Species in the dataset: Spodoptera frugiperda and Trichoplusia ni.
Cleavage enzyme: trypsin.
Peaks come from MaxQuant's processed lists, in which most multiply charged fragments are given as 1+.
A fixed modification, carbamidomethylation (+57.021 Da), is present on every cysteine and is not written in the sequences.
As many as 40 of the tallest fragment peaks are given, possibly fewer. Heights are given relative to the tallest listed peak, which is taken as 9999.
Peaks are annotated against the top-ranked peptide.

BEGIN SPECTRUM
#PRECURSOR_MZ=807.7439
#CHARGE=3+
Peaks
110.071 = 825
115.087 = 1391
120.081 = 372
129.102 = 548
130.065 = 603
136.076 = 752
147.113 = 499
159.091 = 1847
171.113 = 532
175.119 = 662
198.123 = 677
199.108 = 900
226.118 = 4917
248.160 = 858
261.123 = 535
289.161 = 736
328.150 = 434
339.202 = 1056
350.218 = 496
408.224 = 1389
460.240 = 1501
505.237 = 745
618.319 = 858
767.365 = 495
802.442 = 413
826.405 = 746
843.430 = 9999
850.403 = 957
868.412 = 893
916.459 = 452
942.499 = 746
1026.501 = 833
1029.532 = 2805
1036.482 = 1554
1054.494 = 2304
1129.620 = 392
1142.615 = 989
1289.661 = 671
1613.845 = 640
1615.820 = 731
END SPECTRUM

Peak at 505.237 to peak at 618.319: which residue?
For a gap of 113.082, the match is leucine or isoleucine (L/I), with residue mass 113.084.

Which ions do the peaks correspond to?
110.071 -> imm(H); 159.091 -> imm(W); 175.119 -> y1; 198.123 -> int PQ-CO; 226.118 -> int PQ; 289.161 -> y3; 339.202 -> int PQI; 350.218 -> b3; 505.237 -> y5; 618.319 -> y6; 767.365 -> b7; 826.405 -> y8-NH3; 843.430 -> y8; 850.403 -> b8-H2O; 868.412 -> b8; 942.499 -> y9; 1026.501 -> a9; 1029.532 -> y10; 1036.482 -> b9-H2O; 1054.494 -> b9; 1142.615 -> y11

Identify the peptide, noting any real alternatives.
LVHTNSDTWPQISVPQISEGGR (confidence 0.99)